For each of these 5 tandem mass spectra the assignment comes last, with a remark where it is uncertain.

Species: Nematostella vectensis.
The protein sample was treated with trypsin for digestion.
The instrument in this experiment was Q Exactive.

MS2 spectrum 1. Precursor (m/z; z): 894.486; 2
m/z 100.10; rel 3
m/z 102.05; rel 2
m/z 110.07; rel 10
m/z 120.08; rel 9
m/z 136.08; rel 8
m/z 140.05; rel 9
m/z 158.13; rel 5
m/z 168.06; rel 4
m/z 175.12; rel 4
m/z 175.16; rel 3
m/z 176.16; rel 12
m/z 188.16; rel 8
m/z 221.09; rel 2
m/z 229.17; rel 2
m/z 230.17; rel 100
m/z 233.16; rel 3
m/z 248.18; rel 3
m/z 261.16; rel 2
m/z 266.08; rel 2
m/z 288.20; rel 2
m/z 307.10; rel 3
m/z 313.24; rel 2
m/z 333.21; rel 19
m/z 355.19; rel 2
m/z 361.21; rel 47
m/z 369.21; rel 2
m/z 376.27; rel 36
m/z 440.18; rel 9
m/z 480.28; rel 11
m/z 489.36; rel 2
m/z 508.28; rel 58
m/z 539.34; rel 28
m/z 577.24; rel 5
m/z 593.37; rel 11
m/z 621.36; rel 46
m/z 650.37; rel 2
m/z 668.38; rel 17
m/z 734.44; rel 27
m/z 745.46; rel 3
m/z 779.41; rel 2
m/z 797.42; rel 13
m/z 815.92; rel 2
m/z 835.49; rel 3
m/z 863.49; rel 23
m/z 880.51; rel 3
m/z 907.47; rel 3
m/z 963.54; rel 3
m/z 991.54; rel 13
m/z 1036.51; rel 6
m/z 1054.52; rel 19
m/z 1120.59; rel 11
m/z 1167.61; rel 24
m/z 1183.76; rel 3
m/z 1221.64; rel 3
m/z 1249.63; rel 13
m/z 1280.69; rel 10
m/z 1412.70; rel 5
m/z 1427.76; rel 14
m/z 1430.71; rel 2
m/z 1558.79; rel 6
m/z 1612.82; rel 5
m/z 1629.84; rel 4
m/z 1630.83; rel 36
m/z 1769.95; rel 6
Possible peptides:
1. (+229.16)-MFILEQEEYK(+229.16): near certain
Modifications: a TMT 6/10/11-plex tag on the N-terminus and a TMT 6/10/11-plex tag on K10; Monoisotopic mass: 1786.9581 Da; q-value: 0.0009; Source protein: Uncharacterized protein (NEMVEDRAFT_v1g93924, A7RUG0); Protein positions: 490-499; Protein's organism: Nematostella vectensis; Peptide ends: one end was not made by the enzyme; Order not fixed by the main ion series: none
What each peak is:
m/z 100.10; rel 3; ann unassigned
m/z 102.05; rel 2; ann E immonium
m/z 110.07; rel 10; ann unassigned
m/z 120.08; rel 9; ann F immonium
m/z 136.08; rel 8; ann Y immonium
m/z 140.05; rel 9; ann unassigned
m/z 158.13; rel 5; ann unassigned
m/z 168.06; rel 4; ann unassigned
m/z 175.12; rel 4; ann unassigned
m/z 175.16; rel 3; ann unassigned
m/z 176.16; rel 12; ann unassigned
m/z 188.16; rel 8; ann unassigned
m/z 221.09; rel 2; ann unassigned
m/z 229.17; rel 2; ann unassigned
m/z 230.17; rel 100; ann whole tag
m/z 233.16; rel 3; ann int FI-CO
m/z 248.18; rel 3; ann unassigned
m/z 261.16; rel 2; ann int FI
m/z 266.08; rel 2; ann unassigned
m/z 288.20; rel 2; ann unassigned
m/z 307.10; rel 3; ann unassigned
m/z 313.24; rel 2; ann unassigned
m/z 333.21; rel 19; ann a1+
m/z 355.19; rel 2; ann unassigned
m/z 361.21; rel 47; ann b1+
m/z 369.21; rel 2; ann unassigned
m/z 376.27; rel 36; ann y1+
m/z 440.18; rel 9; ann unassigned
m/z 480.28; rel 11; ann a2+
m/z 489.36; rel 2; ann unassigned
m/z 508.28; rel 58; ann b2+
m/z 539.34; rel 28; ann y2+
m/z 577.24; rel 5; ann unassigned
m/z 593.37; rel 11; ann a3+
m/z 621.36; rel 46; ann b3+
m/z 650.37; rel 2; ann y3-H2O+
m/z 668.38; rel 17; ann y3+
m/z 734.44; rel 27; ann b4+
m/z 745.46; rel 3; ann unassigned
m/z 779.41; rel 2; ann y4-H2O+
m/z 797.42; rel 13; ann y4+
m/z 815.92; rel 2; ann unassigned
m/z 835.49; rel 3; ann a5+
m/z 863.49; rel 23; ann b5+
m/z 880.51; rel 3; ann unassigned
m/z 907.47; rel 3; ann y5-H2O+
m/z 963.54; rel 3; ann unassigned
m/z 991.54; rel 13; ann b6+
m/z 1036.51; rel 6; ann y6-H2O+
m/z 1054.52; rel 19; ann y6+
m/z 1120.59; rel 11; ann b7+
m/z 1167.61; rel 24; ann y7+
m/z 1183.76; rel 3; ann unassigned
m/z 1221.64; rel 3; ann a8+
m/z 1249.63; rel 13; ann b8+
m/z 1280.69; rel 10; ann y8+
m/z 1412.70; rel 5; ann b9+
m/z 1427.76; rel 14; ann y9+
m/z 1430.71; rel 2; ann unassigned
m/z 1558.79; rel 6; ann unassigned
m/z 1612.82; rel 5; ann unassigned
m/z 1629.84; rel 4; ann unassigned
m/z 1630.83; rel 36; ann unassigned
m/z 1769.95; rel 6; ann unassigned

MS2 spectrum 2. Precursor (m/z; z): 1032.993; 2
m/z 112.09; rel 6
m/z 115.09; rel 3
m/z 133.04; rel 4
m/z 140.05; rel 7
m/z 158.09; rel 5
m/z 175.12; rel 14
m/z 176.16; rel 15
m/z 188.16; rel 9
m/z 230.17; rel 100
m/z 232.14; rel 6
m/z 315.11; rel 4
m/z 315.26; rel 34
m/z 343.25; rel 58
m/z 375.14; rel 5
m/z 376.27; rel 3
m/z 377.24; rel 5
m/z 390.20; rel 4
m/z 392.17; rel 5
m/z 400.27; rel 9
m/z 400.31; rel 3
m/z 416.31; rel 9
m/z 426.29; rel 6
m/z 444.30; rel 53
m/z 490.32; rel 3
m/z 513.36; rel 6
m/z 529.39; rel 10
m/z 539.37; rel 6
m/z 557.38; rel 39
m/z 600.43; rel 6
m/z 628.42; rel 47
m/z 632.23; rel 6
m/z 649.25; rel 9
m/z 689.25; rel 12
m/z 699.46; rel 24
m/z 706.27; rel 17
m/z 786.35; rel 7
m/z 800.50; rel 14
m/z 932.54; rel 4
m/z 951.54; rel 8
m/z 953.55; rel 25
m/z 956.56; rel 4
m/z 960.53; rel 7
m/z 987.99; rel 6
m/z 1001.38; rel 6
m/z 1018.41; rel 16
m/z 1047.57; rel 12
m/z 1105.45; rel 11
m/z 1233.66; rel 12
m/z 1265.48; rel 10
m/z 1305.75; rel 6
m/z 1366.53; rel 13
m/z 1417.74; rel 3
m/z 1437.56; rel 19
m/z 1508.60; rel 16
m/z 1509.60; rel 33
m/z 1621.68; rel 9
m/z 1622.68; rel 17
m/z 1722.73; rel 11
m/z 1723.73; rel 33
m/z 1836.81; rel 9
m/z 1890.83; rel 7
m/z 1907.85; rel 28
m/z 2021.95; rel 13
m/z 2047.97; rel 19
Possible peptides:
1. (+229.16)-LTLAATC(+57.02)SPSQGPC(+57.02)C(+57.02)GR: likely
What each peak is:
m/z 112.09; rel 6; ann R-NH3 immonium
m/z 115.09; rel 3; ann unassigned
m/z 133.04; rel 4; ann C(cam) immonium
m/z 140.05; rel 7; ann unassigned
m/z 158.09; rel 5; ann y1-NH3+
m/z 175.12; rel 14; ann y1+
m/z 176.16; rel 15; ann unassigned
m/z 188.16; rel 9; ann unassigned
m/z 230.17; rel 100; ann whole tag
m/z 232.14; rel 6; ann y2+
m/z 315.11; rel 4; ann int GPC(+57.02)
m/z 315.26; rel 34; ann a1+
m/z 343.25; rel 58; ann b1+
m/z 375.14; rel 5; ann y3-NH3+
m/z 376.27; rel 3; ann unassigned
m/z 377.24; rel 5; ann unassigned
m/z 390.20; rel 4; ann unassigned
m/z 392.17; rel 5; ann y3+
m/z 400.27; rel 9; ann unassigned
m/z 400.31; rel 3; ann unassigned
m/z 416.31; rel 9; ann a2+
m/z 426.29; rel 6; ann b2-H2O+
m/z 444.30; rel 53; ann b2+
m/z 490.32; rel 3; ann unassigned
m/z 513.36; rel 6; ann unassigned
m/z 529.39; rel 10; ann a3+
m/z 539.37; rel 6; ann b3-H2O+
m/z 557.38; rel 39; ann b3+
m/z 600.43; rel 6; ann a4+
m/z 628.42; rel 47; ann b4+
m/z 632.23; rel 6; ann y5-NH3+
m/z 649.25; rel 9; ann y5+
m/z 689.25; rel 12; ann y6-NH3+
m/z 699.46; rel 24; ann b5+
m/z 706.27; rel 17; ann y6+
m/z 786.35; rel 7; ann unassigned
m/z 800.50; rel 14; ann b6+
m/z 932.54; rel 4; ann a7+
m/z 951.54; rel 8; ann unassigned
m/z 953.55; rel 25; ann unassigned
m/z 956.56; rel 4; ann unassigned
m/z 960.53; rel 7; ann b7+
m/z 987.99; rel 6; ann unassigned
m/z 1001.38; rel 6; ann y9-NH3+
m/z 1018.41; rel 16; ann y9+
m/z 1047.57; rel 12; ann b8+
m/z 1105.45; rel 11; ann y10+
m/z 1233.66; rel 12; ann unassigned
m/z 1265.48; rel 10; ann y11+
m/z 1305.75; rel 6; ann unassigned
m/z 1366.53; rel 13; ann y12+
m/z 1417.74; rel 3; ann unassigned
m/z 1437.56; rel 19; ann y13+
m/z 1508.60; rel 16; ann y14+
m/z 1509.60; rel 33; ann unassigned
m/z 1621.68; rel 9; ann y15+
m/z 1622.68; rel 17; ann unassigned
m/z 1722.73; rel 11; ann y16+
m/z 1723.73; rel 33; ann unassigned
m/z 1836.81; rel 9; ann unassigned
m/z 1890.83; rel 7; ann unassigned
m/z 1907.85; rel 28; ann unassigned
m/z 2021.95; rel 13; ann unassigned
m/z 2047.97; rel 19; ann unassigned

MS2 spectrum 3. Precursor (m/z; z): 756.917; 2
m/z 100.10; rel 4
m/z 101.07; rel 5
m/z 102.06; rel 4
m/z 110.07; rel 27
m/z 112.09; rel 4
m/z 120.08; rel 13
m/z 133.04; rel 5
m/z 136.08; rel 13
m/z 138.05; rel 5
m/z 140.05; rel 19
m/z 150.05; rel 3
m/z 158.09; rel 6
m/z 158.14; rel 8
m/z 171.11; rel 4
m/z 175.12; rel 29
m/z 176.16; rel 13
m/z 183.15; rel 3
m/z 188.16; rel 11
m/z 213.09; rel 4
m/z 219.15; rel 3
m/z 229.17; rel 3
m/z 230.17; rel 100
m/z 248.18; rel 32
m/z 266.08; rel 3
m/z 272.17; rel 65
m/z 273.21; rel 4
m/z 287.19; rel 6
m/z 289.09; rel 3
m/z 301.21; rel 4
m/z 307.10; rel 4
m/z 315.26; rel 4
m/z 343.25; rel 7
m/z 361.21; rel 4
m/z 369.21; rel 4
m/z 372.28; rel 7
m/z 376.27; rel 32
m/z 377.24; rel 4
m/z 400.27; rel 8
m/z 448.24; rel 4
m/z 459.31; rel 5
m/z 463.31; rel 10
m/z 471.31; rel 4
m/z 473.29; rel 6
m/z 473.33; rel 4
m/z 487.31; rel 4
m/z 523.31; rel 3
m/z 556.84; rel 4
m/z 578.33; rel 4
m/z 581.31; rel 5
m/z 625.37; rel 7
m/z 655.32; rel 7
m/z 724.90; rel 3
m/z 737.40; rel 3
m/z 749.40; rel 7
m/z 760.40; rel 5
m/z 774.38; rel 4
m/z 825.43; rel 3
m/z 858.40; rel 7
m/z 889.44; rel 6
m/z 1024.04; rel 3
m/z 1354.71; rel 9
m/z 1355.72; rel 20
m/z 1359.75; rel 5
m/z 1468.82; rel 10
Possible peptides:
1. (+229.16)-GIANWYDSK(+229.16) picked at isotope +1: toss-up
What each peak is:
m/z 100.10; rel 4; ann unassigned
m/z 101.07; rel 5; ann unassigned
m/z 102.06; rel 4; ann unassigned
m/z 110.07; rel 27; ann unassigned
m/z 112.09; rel 4; ann unassigned
m/z 120.08; rel 13; ann unassigned
m/z 133.04; rel 5; ann unassigned
m/z 136.08; rel 13; ann Y immonium
m/z 138.05; rel 5; ann unassigned
m/z 140.05; rel 19; ann unassigned
m/z 150.05; rel 3; ann unassigned
m/z 158.09; rel 6; ann unassigned
m/z 158.14; rel 8; ann unassigned
m/z 171.11; rel 4; ann unassigned
m/z 175.12; rel 29; ann unassigned
m/z 176.16; rel 13; ann unassigned
m/z 183.15; rel 3; ann unassigned
m/z 188.16; rel 11; ann unassigned
m/z 213.09; rel 4; ann unassigned
m/z 219.15; rel 3; ann unassigned
m/z 229.17; rel 3; ann unassigned
m/z 230.17; rel 100; ann whole tag
m/z 248.18; rel 32; ann unassigned
m/z 266.08; rel 3; ann unassigned
m/z 272.17; rel 65; ann unassigned
m/z 273.21; rel 4; ann unassigned
m/z 287.19; rel 6; ann b1+
m/z 289.09; rel 3; ann unassigned
m/z 301.21; rel 4; ann unassigned
m/z 307.10; rel 4; ann unassigned
m/z 315.26; rel 4; ann unassigned
m/z 343.25; rel 7; ann unassigned
m/z 361.21; rel 4; ann unassigned
m/z 369.21; rel 4; ann unassigned
m/z 372.28; rel 7; ann a2+
m/z 376.27; rel 32; ann y1+
m/z 377.24; rel 4; ann unassigned
m/z 400.27; rel 8; ann b2+
m/z 448.24; rel 4; ann unassigned
m/z 459.31; rel 5; ann unassigned
m/z 463.31; rel 10; ann y2+
m/z 471.31; rel 4; ann b3+
m/z 473.29; rel 6; ann unassigned
m/z 473.33; rel 4; ann unassigned
m/z 487.31; rel 4; ann unassigned
m/z 523.31; rel 3; ann unassigned
m/z 556.84; rel 4; ann unassigned
m/z 578.33; rel 4; ann y3+
m/z 581.31; rel 5; ann unassigned
m/z 625.37; rel 7; ann unassigned
m/z 655.32; rel 7; ann unassigned
m/z 724.90; rel 3; ann unassigned
m/z 737.40; rel 3; ann unassigned
m/z 749.40; rel 7; ann unassigned
m/z 760.40; rel 5; ann unassigned
m/z 774.38; rel 4; ann unassigned
m/z 825.43; rel 3; ann unassigned
m/z 858.40; rel 7; ann unassigned
m/z 889.44; rel 6; ann unassigned
m/z 1024.04; rel 3; ann unassigned
m/z 1354.71; rel 9; ann unassigned
m/z 1355.72; rel 20; ann unassigned
m/z 1359.75; rel 5; ann unassigned
m/z 1468.82; rel 10; ann unassigned

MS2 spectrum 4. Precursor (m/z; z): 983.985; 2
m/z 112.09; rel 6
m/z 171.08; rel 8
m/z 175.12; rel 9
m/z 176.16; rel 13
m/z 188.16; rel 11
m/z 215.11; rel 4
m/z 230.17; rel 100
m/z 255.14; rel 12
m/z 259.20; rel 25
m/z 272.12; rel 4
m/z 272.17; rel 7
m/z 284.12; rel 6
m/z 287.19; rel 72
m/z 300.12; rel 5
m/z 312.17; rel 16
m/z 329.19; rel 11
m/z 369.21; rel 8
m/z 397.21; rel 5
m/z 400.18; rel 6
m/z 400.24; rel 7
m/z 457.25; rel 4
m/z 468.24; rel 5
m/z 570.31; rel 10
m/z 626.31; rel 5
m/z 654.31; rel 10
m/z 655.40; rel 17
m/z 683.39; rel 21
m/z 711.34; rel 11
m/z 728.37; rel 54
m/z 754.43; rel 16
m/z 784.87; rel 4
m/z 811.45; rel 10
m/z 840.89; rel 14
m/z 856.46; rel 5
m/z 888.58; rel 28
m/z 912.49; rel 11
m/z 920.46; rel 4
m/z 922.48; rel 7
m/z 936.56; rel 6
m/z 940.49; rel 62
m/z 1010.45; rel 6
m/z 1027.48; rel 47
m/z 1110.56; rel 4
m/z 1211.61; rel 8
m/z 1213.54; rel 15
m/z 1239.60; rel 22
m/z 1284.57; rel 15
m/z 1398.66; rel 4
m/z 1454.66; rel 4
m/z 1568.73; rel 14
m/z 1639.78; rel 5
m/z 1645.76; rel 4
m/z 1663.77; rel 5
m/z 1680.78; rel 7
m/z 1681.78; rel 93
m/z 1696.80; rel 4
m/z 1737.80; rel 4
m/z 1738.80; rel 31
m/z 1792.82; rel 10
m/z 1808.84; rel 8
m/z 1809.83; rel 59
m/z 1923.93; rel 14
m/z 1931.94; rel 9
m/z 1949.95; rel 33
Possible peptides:
1. (+229.16)-GP(+15.99)P(+15.99)GLAGEP(+15.99)GEP(+15.99)GTQGPR: likely
What each peak is:
m/z 112.09; rel 6; ann R-NH3 immonium
m/z 171.08; rel 8; ann int P(+15.99)G
m/z 175.12; rel 9; ann y1+
m/z 176.16; rel 13; ann unassigned
m/z 188.16; rel 11; ann unassigned
m/z 215.11; rel 4; ann unassigned
m/z 230.17; rel 100; ann whole tag
m/z 255.14; rel 12; ann y2-NH3+
m/z 259.20; rel 25; ann a1+
m/z 272.12; rel 4; ann int P(+15.99)GT
m/z 272.17; rel 7; ann y2+
m/z 284.12; rel 6; ann int P(+15.99)P(+15.99)G
m/z 287.19; rel 72; ann b1+
m/z 300.12; rel 5; ann int GEP(+15.99)
m/z 312.17; rel 16; ann y3-NH3+
m/z 329.19; rel 11; ann y3+
m/z 369.21; rel 8; ann unassigned
m/z 397.21; rel 5; ann int P(+15.99)P(+15.99)GL
m/z 400.18; rel 6; ann int P(+15.99)GTQ
m/z 400.24; rel 7; ann b2+
m/z 457.25; rel 4; ann y4+
m/z 468.24; rel 5; ann int P(+15.99)P(+15.99)GLA
m/z 570.31; rel 10; ann b4+
m/z 626.31; rel 5; ann unassigned
m/z 654.31; rel 10; ann unassigned
m/z 655.40; rel 17; ann a5+
m/z 683.39; rel 21; ann b5+
m/z 711.34; rel 11; ann y7-NH3+
m/z 728.37; rel 54; ann y7+
m/z 754.43; rel 16; ann b6+
m/z 784.87; rel 4; ann unassigned
m/z 811.45; rel 10; ann b7+
m/z 840.89; rel 14; ann y17++
m/z 856.46; rel 5; ann unassigned
m/z 888.58; rel 28; ann unassigned
m/z 912.49; rel 11; ann a8+
m/z 920.46; rel 4; ann unassigned
m/z 922.48; rel 7; ann b8-H2O+
m/z 936.56; rel 6; ann unassigned
m/z 940.49; rel 62; ann b8+
m/z 1010.45; rel 6; ann y10-NH3+
m/z 1027.48; rel 47; ann y10+
m/z 1110.56; rel 4; ann b10+
m/z 1211.61; rel 8; ann a11+
m/z 1213.54; rel 15; ann y12+
m/z 1239.60; rel 22; ann b11+
m/z 1284.57; rel 15; ann y13+
m/z 1398.66; rel 4; ann unassigned
m/z 1454.66; rel 4; ann unassigned
m/z 1568.73; rel 14; ann unassigned
m/z 1639.78; rel 5; ann unassigned
m/z 1645.76; rel 4; ann unassigned
m/z 1663.77; rel 5; ann unassigned
m/z 1680.78; rel 7; ann y17+
m/z 1681.78; rel 93; ann unassigned
m/z 1696.80; rel 4; ann unassigned
m/z 1737.80; rel 4; ann unassigned
m/z 1738.80; rel 31; ann unassigned
m/z 1792.82; rel 10; ann unassigned
m/z 1808.84; rel 8; ann unassigned
m/z 1809.83; rel 59; ann unassigned
m/z 1923.93; rel 14; ann unassigned
m/z 1931.94; rel 9; ann unassigned
m/z 1949.95; rel 33; ann unassigned

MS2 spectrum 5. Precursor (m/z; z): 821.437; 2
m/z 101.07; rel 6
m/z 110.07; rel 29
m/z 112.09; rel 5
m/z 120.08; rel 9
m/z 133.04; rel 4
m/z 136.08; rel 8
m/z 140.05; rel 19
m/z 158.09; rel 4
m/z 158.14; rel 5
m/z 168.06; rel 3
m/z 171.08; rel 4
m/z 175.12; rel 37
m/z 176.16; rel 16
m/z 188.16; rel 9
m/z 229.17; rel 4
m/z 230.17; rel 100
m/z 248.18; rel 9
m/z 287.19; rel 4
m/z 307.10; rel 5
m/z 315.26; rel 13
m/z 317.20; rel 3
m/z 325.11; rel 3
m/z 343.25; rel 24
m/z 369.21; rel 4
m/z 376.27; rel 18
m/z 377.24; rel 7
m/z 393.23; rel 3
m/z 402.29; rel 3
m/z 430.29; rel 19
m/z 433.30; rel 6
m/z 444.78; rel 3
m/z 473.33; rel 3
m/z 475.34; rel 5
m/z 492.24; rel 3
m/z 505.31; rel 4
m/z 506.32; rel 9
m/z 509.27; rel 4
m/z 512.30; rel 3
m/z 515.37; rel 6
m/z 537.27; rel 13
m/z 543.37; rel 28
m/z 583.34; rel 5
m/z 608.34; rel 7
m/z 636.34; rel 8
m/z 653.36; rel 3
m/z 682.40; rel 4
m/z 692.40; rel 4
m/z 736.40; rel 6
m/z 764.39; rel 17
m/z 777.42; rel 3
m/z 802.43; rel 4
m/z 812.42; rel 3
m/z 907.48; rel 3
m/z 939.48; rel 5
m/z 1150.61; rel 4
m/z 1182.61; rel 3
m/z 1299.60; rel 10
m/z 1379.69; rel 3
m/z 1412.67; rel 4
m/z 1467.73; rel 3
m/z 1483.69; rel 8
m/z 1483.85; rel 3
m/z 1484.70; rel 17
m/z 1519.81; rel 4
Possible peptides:
1. (+229.16)-LYWQSLETTDR picked at isotope +1: very likely
Modifications: a TMT 6/10/11-plex tag on the N-terminus; Monoisotopic mass: 1639.8409 Da; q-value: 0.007; Source protein: Uncharacterized protein (NEMVEDRAFT_v1g106609, A7S6K7); Protein positions: 203-213; Protein's organism: Nematostella vectensis; Order not fixed by the main ion series: W3-S5, L6-E7, T8-D10
What each peak is:
m/z 101.07; rel 6; ann Q immonium
m/z 110.07; rel 29; ann unassigned
m/z 112.09; rel 5; ann R-NH3 immonium
m/z 120.08; rel 9; ann unassigned
m/z 133.04; rel 4; ann unassigned
m/z 136.08; rel 8; ann Y immonium
m/z 140.05; rel 19; ann unassigned
m/z 158.09; rel 4; ann y1-NH3+
m/z 158.14; rel 5; ann unassigned
m/z 168.06; rel 3; ann unassigned
m/z 171.08; rel 4; ann unassigned
m/z 175.12; rel 37; ann y1+
m/z 176.16; rel 16; ann unassigned
m/z 188.16; rel 9; ann unassigned
m/z 229.17; rel 4; ann unassigned
m/z 230.17; rel 100; ann whole tag
m/z 248.18; rel 9; ann unassigned
m/z 287.19; rel 4; ann unassigned
m/z 307.10; rel 5; ann unassigned
m/z 315.26; rel 13; ann a1+
m/z 317.20; rel 3; ann unassigned
m/z 325.11; rel 3; ann unassigned
m/z 343.25; rel 24; ann b1+
m/z 369.21; rel 4; ann unassigned
m/z 376.27; rel 18; ann unassigned
m/z 377.24; rel 7; ann unassigned
m/z 393.23; rel 3; ann unassigned
m/z 402.29; rel 3; ann unassigned
m/z 430.29; rel 19; ann unassigned
m/z 433.30; rel 6; ann unassigned
m/z 444.78; rel 3; ann unassigned
m/z 473.33; rel 3; ann unassigned
m/z 475.34; rel 5; ann unassigned
m/z 492.24; rel 3; ann y4+
m/z 505.31; rel 4; ann unassigned
m/z 506.32; rel 9; ann b2+
m/z 509.27; rel 4; ann unassigned
m/z 512.30; rel 3; ann unassigned
m/z 515.37; rel 6; ann unassigned
m/z 537.27; rel 13; ann unassigned
m/z 543.37; rel 28; ann unassigned
m/z 583.34; rel 5; ann unassigned
m/z 608.34; rel 7; ann unassigned
m/z 636.34; rel 8; ann unassigned
m/z 653.36; rel 3; ann unassigned
m/z 682.40; rel 4; ann unassigned
m/z 692.40; rel 4; ann unassigned
m/z 736.40; rel 6; ann unassigned
m/z 764.39; rel 17; ann unassigned
m/z 777.42; rel 3; ann unassigned
m/z 802.43; rel 4; ann unassigned
m/z 812.42; rel 3; ann precursor-NH3++
m/z 907.48; rel 3; ann b5+
m/z 939.48; rel 5; ann unassigned
m/z 1150.61; rel 4; ann unassigned
m/z 1182.61; rel 3; ann unassigned
m/z 1299.60; rel 10; ann unassigned
m/z 1379.69; rel 3; ann unassigned
m/z 1412.67; rel 4; ann unassigned
m/z 1467.73; rel 3; ann unassigned
m/z 1483.69; rel 8; ann unassigned
m/z 1483.85; rel 3; ann unassigned
m/z 1484.70; rel 17; ann unassigned
m/z 1519.81; rel 4; ann unassigned